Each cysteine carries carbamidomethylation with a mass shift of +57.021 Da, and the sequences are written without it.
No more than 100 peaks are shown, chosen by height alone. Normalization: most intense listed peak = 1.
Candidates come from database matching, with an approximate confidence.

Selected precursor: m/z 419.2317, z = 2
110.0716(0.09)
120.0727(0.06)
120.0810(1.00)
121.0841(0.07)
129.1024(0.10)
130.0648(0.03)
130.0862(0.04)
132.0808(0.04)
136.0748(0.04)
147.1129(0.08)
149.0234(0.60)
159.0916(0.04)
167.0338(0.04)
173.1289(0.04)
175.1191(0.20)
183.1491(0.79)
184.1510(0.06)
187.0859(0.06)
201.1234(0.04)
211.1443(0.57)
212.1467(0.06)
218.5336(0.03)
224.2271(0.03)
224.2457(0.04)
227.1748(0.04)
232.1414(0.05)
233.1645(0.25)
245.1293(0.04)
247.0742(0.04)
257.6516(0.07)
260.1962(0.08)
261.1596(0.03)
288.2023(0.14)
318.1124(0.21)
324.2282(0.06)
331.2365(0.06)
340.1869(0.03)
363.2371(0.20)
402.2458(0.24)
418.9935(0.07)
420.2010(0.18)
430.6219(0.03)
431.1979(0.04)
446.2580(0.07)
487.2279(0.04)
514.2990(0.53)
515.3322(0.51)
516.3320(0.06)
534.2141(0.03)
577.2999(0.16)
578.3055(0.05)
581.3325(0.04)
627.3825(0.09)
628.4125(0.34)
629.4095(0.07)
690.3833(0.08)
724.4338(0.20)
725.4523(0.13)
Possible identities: {"FLMDALK": "99%"}
Modified residues: none
Calculated monoisotopic mass: 836.4466 Da
Error: +2.7 ppm
Share of listed intensity explained: 28%
Cleavages seen: 6 of 6
Protein: DUF4476 domain-containing protein (CHLRE_10g424600v5, A0A2K3D9F4)
Protein's organism: Chlamydomonas reinhardtii
Fragment annotation:
120.0810,imm F
121.0841,imm F isotope
129.1024,y1-H2O
130.0862,y1-NH3
147.1129,y1
233.1645,a2
260.1962,y2
261.1596,b2
318.1124,MDA internal
331.2365,y3
431.1979,LMDA internal
446.2580,y4
577.2999,y5
578.3055,y5 isotope
690.3833,y6
Further peaks fit a co-eluting peptide: IPLPELR (2+, m/z 419.26): y1 175.1191, b2 211.1443, y2 288.2023, b3 324.2282, y4 514.2990, y5 627.3825, y6 724.4338

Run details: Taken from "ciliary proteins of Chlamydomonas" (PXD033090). The sample derives from Chlamydomonas reinhardtii. Conditions of this sample: strain: 21gr (CC-1690, mt+); genotype: wild type; material: cilia. Proteolysis was carried out with trypsin. The measurements used Q Exactive HF as the mass spectrometer and HCD for fragmentation.